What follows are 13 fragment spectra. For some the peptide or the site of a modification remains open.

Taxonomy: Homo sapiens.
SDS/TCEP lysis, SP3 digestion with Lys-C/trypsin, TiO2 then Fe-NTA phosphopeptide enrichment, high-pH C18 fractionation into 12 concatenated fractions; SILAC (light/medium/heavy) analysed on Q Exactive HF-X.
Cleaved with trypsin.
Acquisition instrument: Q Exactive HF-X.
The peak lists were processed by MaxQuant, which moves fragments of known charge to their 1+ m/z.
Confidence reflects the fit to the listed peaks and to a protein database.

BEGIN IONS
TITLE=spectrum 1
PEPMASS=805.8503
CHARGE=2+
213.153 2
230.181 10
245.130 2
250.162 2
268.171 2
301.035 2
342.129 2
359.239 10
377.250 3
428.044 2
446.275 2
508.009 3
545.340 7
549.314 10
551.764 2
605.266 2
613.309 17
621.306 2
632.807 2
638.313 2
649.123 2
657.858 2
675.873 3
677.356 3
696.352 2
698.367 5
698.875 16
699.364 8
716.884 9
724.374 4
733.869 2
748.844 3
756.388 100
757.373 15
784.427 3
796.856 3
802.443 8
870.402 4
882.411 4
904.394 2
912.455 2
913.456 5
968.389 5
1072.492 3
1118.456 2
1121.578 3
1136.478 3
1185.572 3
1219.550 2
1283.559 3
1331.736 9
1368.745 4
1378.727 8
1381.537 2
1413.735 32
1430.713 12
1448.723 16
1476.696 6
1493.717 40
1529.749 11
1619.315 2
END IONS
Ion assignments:
y2 +SR[Label:13C(6)]: 268.171
y5 +PTM[Oxidation]: 613.309
y8 +SST[Phospho]: 968.389
y11 +FS[Phospho]V: 1381.537
b2 +K[Label:2H(4)]P: 230.181
b3 +F: 377.250
y2-H2O: 250.162
y5-CH4SO: 549.314
y6-H3PO4: 696.352
y8-CH4SO: 904.394
y10-H3PO4: 1136.478
y11-H3PO4: 1283.559
b2-NH3: 213.153
b3-H2O: 359.239
b4-H3PO4: 446.275
b5-H3PO4: 545.340
p-H2O 2+: 796.856
Hits:
1) K[Label:2H(4)]PFS[Phospho]VSST[Phospho]PTM[Oxidation]SR[Label:13C(6)] (80%)
2) K[Label:2H(4)]PFS[Phospho]VSS[Phospho]TPTM[Oxidation]SR[Label:13C(6)] (10%)
3) K[Label:2H(4)]PFS[Phospho]VS[Phospho]STPTM[Oxidation]SR[Label:13C(6)] (10%)
These differ only in where the modification sits.

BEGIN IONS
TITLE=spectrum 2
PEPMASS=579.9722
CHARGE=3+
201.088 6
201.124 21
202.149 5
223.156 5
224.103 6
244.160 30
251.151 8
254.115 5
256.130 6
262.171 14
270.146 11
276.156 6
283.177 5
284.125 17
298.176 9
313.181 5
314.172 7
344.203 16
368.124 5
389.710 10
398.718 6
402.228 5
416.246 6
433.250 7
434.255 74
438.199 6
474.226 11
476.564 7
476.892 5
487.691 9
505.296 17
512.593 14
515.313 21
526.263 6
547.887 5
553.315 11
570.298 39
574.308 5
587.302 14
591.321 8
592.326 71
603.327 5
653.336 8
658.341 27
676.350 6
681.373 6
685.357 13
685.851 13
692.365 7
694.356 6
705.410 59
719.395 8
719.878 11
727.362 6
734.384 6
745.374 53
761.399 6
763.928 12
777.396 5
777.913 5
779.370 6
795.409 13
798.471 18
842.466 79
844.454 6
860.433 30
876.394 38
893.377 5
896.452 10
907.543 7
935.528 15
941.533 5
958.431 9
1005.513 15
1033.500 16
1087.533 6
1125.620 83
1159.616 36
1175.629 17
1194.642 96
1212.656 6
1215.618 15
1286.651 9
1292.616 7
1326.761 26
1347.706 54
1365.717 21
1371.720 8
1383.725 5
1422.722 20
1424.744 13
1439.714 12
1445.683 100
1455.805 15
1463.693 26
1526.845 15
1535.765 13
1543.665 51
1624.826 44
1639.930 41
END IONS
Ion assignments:
y4: 434.255
y5 +A: 505.296
y6 +S: 592.326
y7 +I: 705.410
y8 +H: 842.466
y9 +V: 941.533
y11 +PS: 1125.620
y12 +S[Phospho]: 1292.616
y13 +K[Label:2H(4)]: 1424.744
y14 2+ +E: 777.396
y15 +A: 1624.826
b3 +LAE: 314.172
b8: 896.452
b9 +H: 1033.500
y2-H2O: 262.171
y4-H2O: 416.246
y6-H2O: 574.308
y7-H2O 2+: 344.203
y12-H3PO4: 1194.642
y13-H3PO4: 1326.761
y14-H3PO4: 1455.805
y14-H2O: 1535.765
y15-H3PO4: 1526.845
y15-H3PO4 2+: 763.928
b5-H3PO4: 515.313
b7-H2O: 779.370
b8-H3PO4: 798.471
b9-H3PO4: 935.528
b11-H2O: 1215.618
b12-H2O: 1286.651
b13-H2O 2+: 692.365
a9: 1005.513
internal AE: 201.088
internal IS: 201.124
internal HI-CO: 223.156
internal HI: 251.151
internal SAP: 256.130
internal PGE: 284.125
Hits:
1) LAEK[Label:2H(4)]S[Phospho]PSVHISAPGEK[Label:2H(4)] (98%)
PTMs: a SILAC label on K4, phosphorylation on S5 and a SILAC label on K16
Chemical formula: C72H113[2H]8N20O27P
Theoretical neutral mass: 1736.8950 Da
Precursor error: -0.1 ppm

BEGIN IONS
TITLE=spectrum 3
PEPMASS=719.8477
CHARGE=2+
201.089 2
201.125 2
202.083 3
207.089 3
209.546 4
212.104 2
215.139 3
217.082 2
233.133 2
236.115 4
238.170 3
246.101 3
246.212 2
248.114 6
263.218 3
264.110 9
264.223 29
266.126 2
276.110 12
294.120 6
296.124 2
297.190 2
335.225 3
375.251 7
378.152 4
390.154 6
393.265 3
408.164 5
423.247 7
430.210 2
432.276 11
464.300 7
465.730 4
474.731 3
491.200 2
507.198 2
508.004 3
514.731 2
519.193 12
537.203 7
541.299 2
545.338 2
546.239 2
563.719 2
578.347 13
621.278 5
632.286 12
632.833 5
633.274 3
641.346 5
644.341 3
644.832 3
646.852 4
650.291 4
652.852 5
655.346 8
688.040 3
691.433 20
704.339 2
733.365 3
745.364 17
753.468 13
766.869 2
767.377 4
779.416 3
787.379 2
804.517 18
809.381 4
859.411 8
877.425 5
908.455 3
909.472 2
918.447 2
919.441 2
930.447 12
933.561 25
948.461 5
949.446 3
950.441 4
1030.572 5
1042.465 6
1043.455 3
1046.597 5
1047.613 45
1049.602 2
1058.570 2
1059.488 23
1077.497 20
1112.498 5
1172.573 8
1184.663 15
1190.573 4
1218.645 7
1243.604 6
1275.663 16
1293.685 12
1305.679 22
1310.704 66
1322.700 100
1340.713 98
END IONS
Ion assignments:
y2 +IK[Label:2H(4)]: 264.223
y3 +E: 393.265
y4 +A: 464.300
y5 +N: 578.347
y6 +L: 691.433
y7 +L: 804.517
y8 +E: 933.561
y9 +N: 1047.613
y10 +H: 1184.663
y2-H2O: 246.212
y3-H2O: 375.251
y9-NH3: 1030.572
b3-H3PO4: 294.120
b4-H3PO4: 408.164
b5-H3PO4: 537.203
b6-H3PO4: 650.291
b8-H3PO4: 877.425
b9-H3PO4: 948.461
b9-H3PO4 2+: 474.731
b10-H3PO4: 1077.497
b11-H3PO4: 1190.573
Hits:
1) S[Phospho]SHNELLNAEIK[Label:2H(4)] (90%)
2) SS[Phospho]HNELLNAEIK[Label:2H(4)] (10%)
These differ only in where the modification sits.
PTMs: phosphorylation on S1 and a SILAC label on K12
Chemical formula: C57H92[2H]4N17O24P
Theoretical neutral mass: 1437.6803 Da
Precursor error: +0.4 ppm

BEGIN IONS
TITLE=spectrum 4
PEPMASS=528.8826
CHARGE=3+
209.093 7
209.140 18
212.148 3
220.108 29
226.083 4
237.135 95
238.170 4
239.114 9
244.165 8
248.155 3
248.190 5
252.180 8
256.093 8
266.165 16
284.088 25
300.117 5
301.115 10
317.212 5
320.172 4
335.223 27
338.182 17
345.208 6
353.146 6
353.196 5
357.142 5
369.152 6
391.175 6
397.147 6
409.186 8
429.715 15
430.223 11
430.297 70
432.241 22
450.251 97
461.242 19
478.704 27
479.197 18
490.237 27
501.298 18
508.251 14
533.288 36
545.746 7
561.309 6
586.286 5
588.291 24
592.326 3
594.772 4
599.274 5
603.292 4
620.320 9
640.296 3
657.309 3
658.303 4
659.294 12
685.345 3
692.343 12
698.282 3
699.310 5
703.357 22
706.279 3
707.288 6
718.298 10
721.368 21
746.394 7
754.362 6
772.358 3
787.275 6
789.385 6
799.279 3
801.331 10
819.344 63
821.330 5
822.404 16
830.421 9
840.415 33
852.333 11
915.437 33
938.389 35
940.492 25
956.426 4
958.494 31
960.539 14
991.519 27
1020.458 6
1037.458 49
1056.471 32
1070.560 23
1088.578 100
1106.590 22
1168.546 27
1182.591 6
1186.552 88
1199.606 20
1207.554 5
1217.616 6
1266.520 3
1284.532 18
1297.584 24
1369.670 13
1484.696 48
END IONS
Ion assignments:
y2 +SK[Label:2H(4)]: 238.170
y3 +P: 335.223
y5 +PS[Phospho]: 599.274
y11: 1284.532
y12 2+ +E: 707.288
b3 +GNE: 301.115
y3-H2O: 317.212
y5-H3PO4: 501.298
y7-H3PO4: 830.421
y11-H3PO4: 1186.552
y11-H2O: 1266.520
y12-H3PO4 2+: 658.303
y12-H2O 2+: 698.282
b3-NH3: 284.088
Hits:
1) GNEPGSDR[Label:13C(6)]S[Phospho]PS[Phospho]PSK[Label:2H(4)] (60%)
2) GNEPGS[Phospho]DR[Label:13C(6)]SPS[Phospho]PSK[Label:2H(4)] (5%)
These differ only in where the modification sits.

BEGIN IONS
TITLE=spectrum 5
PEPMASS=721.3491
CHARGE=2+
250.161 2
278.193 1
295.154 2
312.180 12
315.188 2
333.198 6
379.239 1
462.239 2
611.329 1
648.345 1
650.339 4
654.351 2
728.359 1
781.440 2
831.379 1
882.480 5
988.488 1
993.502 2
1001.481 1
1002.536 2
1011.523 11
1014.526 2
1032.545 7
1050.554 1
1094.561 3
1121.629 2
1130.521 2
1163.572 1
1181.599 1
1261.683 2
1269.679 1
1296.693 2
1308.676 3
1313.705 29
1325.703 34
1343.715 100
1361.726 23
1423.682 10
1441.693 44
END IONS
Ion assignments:
y2 +MR[Label:13C(6)]: 312.180
y5 +AVE: 611.329
y7 +GI: 781.440
y8 +T: 882.480
y9 +E: 1011.523
b2 +R[Label:13C(6)]S: 250.161
b7: 831.379
b9 +AV: 1001.481
b10 +E: 1130.521
y2-NH3: 295.154
y9-H2O: 993.502
y10-H3PO4: 1094.561
y11-H3PO4: 1181.599
b3-H3PO4: 333.198
b4-H3PO4: 462.239
b10-H3PO4: 1032.545
b11-H3PO4: 1163.572
p: 1441.693
Hits:
1) R[Label:13C(6)]ST[Phospho]ETGIAVEMR[Label:13C(6)] (50%)
2) R[Label:13C(6)]ST[Phospho]ETGLAVEMR[Label:13C(6)] (50%)
The I/L forms fit the peaks equally well.

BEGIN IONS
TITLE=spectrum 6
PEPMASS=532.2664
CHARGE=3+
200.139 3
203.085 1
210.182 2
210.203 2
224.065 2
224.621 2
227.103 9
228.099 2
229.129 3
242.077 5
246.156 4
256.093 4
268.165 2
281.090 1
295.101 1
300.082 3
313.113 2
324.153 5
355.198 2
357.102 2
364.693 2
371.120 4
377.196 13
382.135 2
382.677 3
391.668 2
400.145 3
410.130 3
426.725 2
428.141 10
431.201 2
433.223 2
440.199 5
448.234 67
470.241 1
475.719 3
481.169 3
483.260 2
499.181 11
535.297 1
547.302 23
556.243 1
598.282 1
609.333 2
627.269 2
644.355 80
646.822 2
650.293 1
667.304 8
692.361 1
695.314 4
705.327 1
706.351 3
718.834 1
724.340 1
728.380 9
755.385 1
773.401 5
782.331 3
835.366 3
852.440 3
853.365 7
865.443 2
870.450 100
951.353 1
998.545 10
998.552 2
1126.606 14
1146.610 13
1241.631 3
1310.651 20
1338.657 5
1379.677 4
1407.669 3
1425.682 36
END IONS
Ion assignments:
y6: 728.380
y6 2+: 364.693
y7 +H: 865.443
y7 2+: 433.223
y10 +PLA: 1146.610
y11 2+ +A: 609.333
b2 +LS[Phospho]: 281.090
y13-H3PO4 2+: 692.361
Hits:
1) LS[Phospho]PAPLAHPSHPER[Label:13C(6)] (40%)

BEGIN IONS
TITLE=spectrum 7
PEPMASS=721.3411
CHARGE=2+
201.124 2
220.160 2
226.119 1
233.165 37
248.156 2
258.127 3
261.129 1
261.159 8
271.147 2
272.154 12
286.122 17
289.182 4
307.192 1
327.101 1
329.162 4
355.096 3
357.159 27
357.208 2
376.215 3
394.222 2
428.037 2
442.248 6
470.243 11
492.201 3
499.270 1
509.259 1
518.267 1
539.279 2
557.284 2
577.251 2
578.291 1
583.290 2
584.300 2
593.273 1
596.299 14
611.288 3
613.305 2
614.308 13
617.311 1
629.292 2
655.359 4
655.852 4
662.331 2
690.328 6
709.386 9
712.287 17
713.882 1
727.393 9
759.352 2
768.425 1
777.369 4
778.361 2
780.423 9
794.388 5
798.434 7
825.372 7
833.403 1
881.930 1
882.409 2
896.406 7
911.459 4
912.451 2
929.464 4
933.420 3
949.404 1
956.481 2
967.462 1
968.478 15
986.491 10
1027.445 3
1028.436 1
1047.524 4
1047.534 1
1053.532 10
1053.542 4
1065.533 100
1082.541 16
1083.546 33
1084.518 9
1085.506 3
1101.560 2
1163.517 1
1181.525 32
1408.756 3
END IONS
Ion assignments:
y4: 492.201
y6 +GY: 712.287
y7 +I: 825.372
y8 +A: 896.406
y9 +M: 1027.445
y11 +PG: 1181.525
b2 +FL: 261.159
b6: 617.311
y2-H3PO4: 220.160
y3-H3PO4: 307.192
y4-H3PO4: 394.222
y5-H3PO4: 557.284
y6-H3PO4: 614.308
y7-H3PO4: 727.393
y8-H3PO4: 798.434
y9-H3PO4: 929.464
y10-H3PO4: 986.491
y11-H3PO4: 1083.546
y11-H2O: 1163.517
a2: 233.165
internal PGM: 286.122
internal PGMA: 357.159
internal PGMAI: 470.243
Hits:
1) FLPGMAIGYSSS[Phospho]K[Label:2H(4)] (55%)
2) FLPGMAIGYSS[Phospho]SK[Label:2H(4)] (30%)
3) FLPGMAIGYS[Phospho]SSK[Label:2H(4)] (15%)
These differ only in where the modification sits.

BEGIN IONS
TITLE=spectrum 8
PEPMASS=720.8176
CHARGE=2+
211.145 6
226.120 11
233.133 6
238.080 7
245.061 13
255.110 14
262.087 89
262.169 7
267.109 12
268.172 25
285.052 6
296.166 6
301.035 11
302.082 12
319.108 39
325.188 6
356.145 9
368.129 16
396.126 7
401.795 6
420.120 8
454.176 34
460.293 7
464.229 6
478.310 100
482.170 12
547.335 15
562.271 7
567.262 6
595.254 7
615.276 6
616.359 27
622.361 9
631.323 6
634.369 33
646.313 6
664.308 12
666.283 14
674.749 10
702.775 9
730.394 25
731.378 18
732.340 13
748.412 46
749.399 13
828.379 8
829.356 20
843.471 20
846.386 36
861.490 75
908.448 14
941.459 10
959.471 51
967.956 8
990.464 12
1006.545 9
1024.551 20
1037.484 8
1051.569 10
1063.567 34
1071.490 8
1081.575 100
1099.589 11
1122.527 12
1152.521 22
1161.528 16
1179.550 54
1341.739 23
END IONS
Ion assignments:
y2 +SR[Label:13C(6)]: 268.172
y4 +PL: 478.310
y6 +SS[Phospho]: 732.340
y7 +N: 846.386
y8 +L: 959.471
y9 +Y: 1122.527
y10 +G: 1179.550
b2 +NM[Oxidation]: 262.087
b3 +G: 319.108
b4 +Y: 482.170
b5 +L: 595.254
y4-H2O: 460.293
y5-H3PO4: 547.335
y6-H3PO4: 634.369
y7-H3PO4: 748.412
y7-H2O: 828.379
y7-NH3: 829.356
y8-H3PO4: 861.490
y8-H2O: 941.459
y9-H3PO4: 1024.551
y10-H3PO4: 1081.575
y10-H2O: 1161.528
b2-NH3: 245.061
b3-CH4SO: 255.110
b3-NH3: 302.082
a4: 454.176
a5: 567.262
internal PL: 211.145
internal M[Oxidation]GY: 368.129
Hits:
1) NM[Oxidation]GYLNSS[Phospho]PLSR[Label:13C(6)] (95%)
PTMs: oxidation on M2, phosphorylation on S8 and a heavy SILAC label on R12
Chemical formula: C50[13C]6H92N17O23PS
Theoretical neutral mass: 1439.6212 Da
Precursor error: -0.4 ppm

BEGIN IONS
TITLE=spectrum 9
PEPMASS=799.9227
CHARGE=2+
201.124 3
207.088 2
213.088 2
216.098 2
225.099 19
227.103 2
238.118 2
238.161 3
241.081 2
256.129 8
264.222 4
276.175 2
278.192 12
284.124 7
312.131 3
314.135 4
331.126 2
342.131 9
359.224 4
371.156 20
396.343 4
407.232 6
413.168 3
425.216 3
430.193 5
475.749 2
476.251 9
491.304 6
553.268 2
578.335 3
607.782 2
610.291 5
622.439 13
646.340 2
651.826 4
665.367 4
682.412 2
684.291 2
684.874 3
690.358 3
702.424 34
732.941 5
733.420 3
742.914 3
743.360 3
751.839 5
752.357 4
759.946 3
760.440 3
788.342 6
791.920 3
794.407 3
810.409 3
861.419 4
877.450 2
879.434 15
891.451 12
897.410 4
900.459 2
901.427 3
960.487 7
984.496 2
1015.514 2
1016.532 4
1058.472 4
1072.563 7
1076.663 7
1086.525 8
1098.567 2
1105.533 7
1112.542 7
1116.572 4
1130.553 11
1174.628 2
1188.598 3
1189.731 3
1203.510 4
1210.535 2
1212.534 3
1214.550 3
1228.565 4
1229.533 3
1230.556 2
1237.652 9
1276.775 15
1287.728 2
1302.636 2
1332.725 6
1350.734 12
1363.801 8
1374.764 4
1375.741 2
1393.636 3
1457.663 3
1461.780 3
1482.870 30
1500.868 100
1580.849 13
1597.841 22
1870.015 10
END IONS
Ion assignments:
y2 +IK[Label:2H(4)]: 264.222
y3 +K[Label:2H(4)]: 396.343
y5 +PE: 622.439
y10: 1174.628
y11 +L: 1287.728
y12 +S: 1374.764
y13 +S: 1461.780
b2 +HS: 225.099
b3 +S: 312.131
b4 +L: 425.216
b6 +GQ: 610.291
b8 +SL: 810.409
b11 +S[Phospho]PE: 1203.510
y10-H3PO4: 1076.663
y11-H3PO4: 1189.731
y12-H3PO4: 1276.775
y13-H3PO4: 1363.801
y13-H3PO4 2+: 682.412
b2-H2O: 207.088
b9-H3PO4: 879.434
b11-H3PO4: 1105.533
b11-H3PO4 2+: 553.268
b12-H3PO4: 1237.652
b13-H3PO4: 1350.734
internal PEK[Label:2H(4)]: 359.224
Hits:
1) HSSLGQSLS[Phospho]PEK[Label:2H(4)]IK[Label:2H(4)] (95%)
PTMs: phosphorylation on S9, a SILAC label on K12 and a SILAC label on K14
Chemical formula: C65H104[2H]8N19O25P
Theoretical neutral mass: 1597.8317 Da
Precursor error: -0.5 ppm

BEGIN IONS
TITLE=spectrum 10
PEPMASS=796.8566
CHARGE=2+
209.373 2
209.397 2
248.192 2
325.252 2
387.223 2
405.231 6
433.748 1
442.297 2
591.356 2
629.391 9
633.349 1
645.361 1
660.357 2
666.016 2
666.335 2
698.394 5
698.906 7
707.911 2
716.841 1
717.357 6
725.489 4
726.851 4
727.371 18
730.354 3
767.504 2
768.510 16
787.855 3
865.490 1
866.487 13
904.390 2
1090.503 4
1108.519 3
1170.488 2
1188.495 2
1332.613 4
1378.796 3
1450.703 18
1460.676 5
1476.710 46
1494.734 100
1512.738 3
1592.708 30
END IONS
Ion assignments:
y3 +SHR[Label:13C(6)]: 405.231
b2 +R[Label:13C(6)]R[Label:13C(6)]: 325.252
b4 +HE: 591.356
b9: 1188.495
y3-H2O: 387.223
y8-H3PO4: 904.390
y11-H3PO4: 1332.613
b9-H3PO4: 1090.503
b9-H2O: 1170.488
p-H2O 2+: 787.855
p: 1592.708
Hits:
1) R[Label:13C(6)]R[Label:13C(6)]HES[Phospho]EEGDSHR[Label:13C(6)] (75%)

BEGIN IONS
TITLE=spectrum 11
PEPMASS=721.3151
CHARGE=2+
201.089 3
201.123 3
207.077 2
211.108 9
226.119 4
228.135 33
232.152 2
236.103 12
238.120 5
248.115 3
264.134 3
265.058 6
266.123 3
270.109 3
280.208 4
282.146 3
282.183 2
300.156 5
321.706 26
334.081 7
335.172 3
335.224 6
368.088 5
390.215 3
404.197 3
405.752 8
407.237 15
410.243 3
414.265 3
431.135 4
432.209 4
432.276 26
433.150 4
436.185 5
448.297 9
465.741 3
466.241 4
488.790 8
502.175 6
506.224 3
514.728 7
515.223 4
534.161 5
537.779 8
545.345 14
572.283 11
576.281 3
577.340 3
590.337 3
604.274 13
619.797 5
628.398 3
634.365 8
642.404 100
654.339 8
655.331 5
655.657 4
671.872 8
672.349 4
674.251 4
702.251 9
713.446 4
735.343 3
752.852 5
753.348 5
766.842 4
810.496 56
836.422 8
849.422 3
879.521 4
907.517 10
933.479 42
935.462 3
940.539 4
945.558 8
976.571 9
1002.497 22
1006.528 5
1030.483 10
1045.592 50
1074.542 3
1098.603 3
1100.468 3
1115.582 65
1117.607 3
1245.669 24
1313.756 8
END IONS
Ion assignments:
y4: 448.297
y5 +P: 545.345
y6 +P: 642.404
y6 2+: 321.706
y7 +A: 713.446
y8 +P: 810.496
y8 2+: 405.752
y10 +PS[Phospho]: 1074.542
y10 2+: 537.779
b2 +AE: 201.089
b3 +S[Phospho]: 368.088
y9-H3PO4: 879.521
y10-H3PO4: 976.571
y10-H3PO4 2+: 488.790
y11-H3PO4 2+: 572.283
b3-H3PO4: 270.109
b5-H3PO4: 534.161
b7-H3PO4: 702.251
internal PS[Phospho]PA: 433.150
Hits:
1) AES[Phospho]PS[Phospho]PAPPPGLR[Label:13C(6)] (99%)
PTMs: phosphorylation on S3, phosphorylation on S5 and a heavy SILAC label on R13
Chemical formula: C50[13C]6H92N16O24P2
Theoretical neutral mass: 1440.6147 Da
Precursor error: +0.7 ppm

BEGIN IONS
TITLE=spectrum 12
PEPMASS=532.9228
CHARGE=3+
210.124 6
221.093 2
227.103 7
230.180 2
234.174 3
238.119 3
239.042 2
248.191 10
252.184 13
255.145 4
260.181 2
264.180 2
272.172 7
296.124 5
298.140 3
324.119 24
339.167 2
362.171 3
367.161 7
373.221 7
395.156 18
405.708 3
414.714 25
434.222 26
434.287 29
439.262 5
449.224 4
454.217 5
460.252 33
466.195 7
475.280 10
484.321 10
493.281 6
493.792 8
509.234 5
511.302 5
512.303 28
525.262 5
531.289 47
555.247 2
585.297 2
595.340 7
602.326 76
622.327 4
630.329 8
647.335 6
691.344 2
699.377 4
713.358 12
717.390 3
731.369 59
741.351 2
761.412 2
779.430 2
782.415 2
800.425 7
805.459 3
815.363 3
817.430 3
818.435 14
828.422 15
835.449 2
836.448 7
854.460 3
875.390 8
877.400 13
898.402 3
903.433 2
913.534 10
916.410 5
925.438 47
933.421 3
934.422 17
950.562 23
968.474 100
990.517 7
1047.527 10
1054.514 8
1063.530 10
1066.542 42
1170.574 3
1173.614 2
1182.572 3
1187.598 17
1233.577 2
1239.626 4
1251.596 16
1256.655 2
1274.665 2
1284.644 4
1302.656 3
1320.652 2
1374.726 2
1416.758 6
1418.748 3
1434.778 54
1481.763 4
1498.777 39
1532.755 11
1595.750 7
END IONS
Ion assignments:
y2 +PK[Label:2H(4)]: 248.191
b2 +R[Label:13C(6)]P: 260.181
b6: 630.329
b9 +M[Oxidation]R[Label:13C(6)]D: 1054.514
b10 +Q: 1182.572
y2-H2O: 230.180
y7-CH4SO: 903.433
b9-CH4SO: 990.517
b11-H3PO4: 1251.596
Hits:
1) R[Label:13C(6)]PSPGEM[Oxidation]R[Label:13C(6)]DQS[Phospho]PK[Label:2H(4)] (40%)

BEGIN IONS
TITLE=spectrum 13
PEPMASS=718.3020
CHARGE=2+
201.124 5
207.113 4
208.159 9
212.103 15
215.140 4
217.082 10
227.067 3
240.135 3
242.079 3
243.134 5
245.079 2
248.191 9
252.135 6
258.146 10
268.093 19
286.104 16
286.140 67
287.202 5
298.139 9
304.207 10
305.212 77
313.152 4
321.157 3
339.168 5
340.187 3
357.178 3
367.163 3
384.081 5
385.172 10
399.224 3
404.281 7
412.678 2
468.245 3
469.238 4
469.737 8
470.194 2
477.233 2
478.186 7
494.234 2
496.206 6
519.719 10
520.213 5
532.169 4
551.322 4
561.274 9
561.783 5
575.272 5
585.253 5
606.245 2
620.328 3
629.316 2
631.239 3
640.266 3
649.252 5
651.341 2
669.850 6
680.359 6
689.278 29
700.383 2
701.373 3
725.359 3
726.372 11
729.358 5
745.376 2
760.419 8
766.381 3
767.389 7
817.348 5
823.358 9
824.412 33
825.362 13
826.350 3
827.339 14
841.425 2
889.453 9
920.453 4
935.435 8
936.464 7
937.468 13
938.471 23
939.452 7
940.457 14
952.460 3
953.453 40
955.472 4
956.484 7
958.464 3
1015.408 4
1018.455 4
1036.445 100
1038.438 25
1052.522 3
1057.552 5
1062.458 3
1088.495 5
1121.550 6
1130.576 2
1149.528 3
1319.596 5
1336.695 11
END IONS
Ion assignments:
y2 +GK[Label:2H(4)]: 208.159
y3 +P: 305.212
y4 +V: 404.281
y5 +M[Oxidation]: 551.322
y6 +E: 680.359
y7 +S: 767.389
y8 +G: 824.412
y9 +E: 953.453
y9 2+: 477.233
y10 +V: 1052.522
b2 +DT: 217.082
b3 +S[Phospho]: 384.081
y3-H2O: 287.202
y8-CH4SO: 760.419
y9-CH4SO: 889.453
y9-H2O: 935.435
y11-H3PO4: 1121.550
y11-H3PO4 2+: 561.274
b3-H3PO4: 286.104
b4-H3PO4: 385.172
internal VEG: 286.140
Hits:
1) DTS[Phospho]VEGSEM[Oxidation]VPGK[Label:2H(4)] (98%)
PTMs: phosphorylation on S3, oxidation on M9 and a SILAC label on K13
Chemical formula: C54H87[2H]4N14O27PS
Theoretical neutral mass: 1434.5887 Da
Precursor error: +0.5 ppm